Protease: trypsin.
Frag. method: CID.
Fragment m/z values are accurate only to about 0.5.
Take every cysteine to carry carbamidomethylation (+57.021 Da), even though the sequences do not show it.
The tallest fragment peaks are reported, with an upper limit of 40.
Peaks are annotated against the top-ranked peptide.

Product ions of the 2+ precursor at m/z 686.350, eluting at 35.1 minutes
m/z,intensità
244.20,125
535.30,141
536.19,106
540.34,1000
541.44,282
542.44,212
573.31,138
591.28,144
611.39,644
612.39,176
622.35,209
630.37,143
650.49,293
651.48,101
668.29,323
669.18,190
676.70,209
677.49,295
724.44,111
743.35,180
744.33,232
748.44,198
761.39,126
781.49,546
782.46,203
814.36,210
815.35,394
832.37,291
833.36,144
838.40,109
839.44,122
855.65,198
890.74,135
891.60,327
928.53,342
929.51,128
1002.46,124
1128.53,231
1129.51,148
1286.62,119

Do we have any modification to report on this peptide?
No, none to report.

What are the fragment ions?
244.20 = y2 +PK, 540.34 = y5 +PAQ, 611.39 = y6 +A, 724.44 = y7 +L, 781.49 = y8 +G, 928.53 = y9 +F, 591.28 = b5, 761.39 = b7 +GL, 832.37 = b8 +A, 929.51 = b9 +P, 1128.53 = b11 +AQ, 573.31 = b5-H2O, 630.37 = b6-H2O, 743.35 = b7-H2O, 744.33 = b7-NH3, 814.36 = b8-H2O, 815.35 = b8-NH3, 677.49 = precursor-H2O++, 541.44 = y5 isotope, 612.39 = y6 isotope, 782.46 = y8 isotope, 833.36 = b8 isotope, 1129.51 = b11 isotope

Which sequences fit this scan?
{"EANEFGLAPAQPK": "99%"}

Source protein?
Uncharacterized protein (CHLRE_12g510000v5, A0A2K3D2N5), residues 45 to 57.

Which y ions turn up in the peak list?
y2, y5, y6, y7, y8 and y9.